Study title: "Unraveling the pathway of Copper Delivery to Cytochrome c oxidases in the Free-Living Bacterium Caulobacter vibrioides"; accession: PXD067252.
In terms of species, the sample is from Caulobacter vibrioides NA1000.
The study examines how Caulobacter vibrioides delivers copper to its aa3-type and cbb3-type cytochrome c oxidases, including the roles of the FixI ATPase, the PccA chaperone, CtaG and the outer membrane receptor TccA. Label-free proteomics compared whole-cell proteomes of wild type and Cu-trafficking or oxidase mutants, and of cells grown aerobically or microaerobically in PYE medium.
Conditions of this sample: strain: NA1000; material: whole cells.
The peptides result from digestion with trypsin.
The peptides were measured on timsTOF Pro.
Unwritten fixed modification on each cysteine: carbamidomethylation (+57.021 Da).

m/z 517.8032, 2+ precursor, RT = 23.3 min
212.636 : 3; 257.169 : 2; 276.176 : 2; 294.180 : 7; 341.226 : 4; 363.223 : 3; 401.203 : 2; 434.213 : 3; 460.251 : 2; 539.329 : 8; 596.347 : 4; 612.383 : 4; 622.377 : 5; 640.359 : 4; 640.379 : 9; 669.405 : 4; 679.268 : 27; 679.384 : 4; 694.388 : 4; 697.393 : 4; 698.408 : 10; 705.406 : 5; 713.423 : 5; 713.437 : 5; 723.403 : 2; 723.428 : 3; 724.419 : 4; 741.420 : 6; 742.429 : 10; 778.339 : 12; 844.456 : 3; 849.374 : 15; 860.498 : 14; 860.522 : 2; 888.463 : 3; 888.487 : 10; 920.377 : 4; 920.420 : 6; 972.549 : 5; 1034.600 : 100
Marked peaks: y2 (294.180) | b3 (341.226) | b5 (539.329) | a6 (612.383) | b6-H2O (622.377) | b6 (640.379) | y6 (694.388) | a7 (713.423) | b7-H2O (723.403) | b7 (741.420) | a8 (860.498) | b8 (888.487) | parent (1034.600)
Putative IDs:
1. ARLPTTTFK 99%
Mods: none | Monoisotopic mass: 1033.5920 Da | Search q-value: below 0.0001 | From protein: PadR-family transcriptional regulator (CCNA_03287, A0A0H3CCX3) | Position in protein: 89-97 | Protein's organism: Caulobacter vibrioides | Precursor neutral mass: 1033.592 Da | Order taken from the database: A1-L3, P4-T5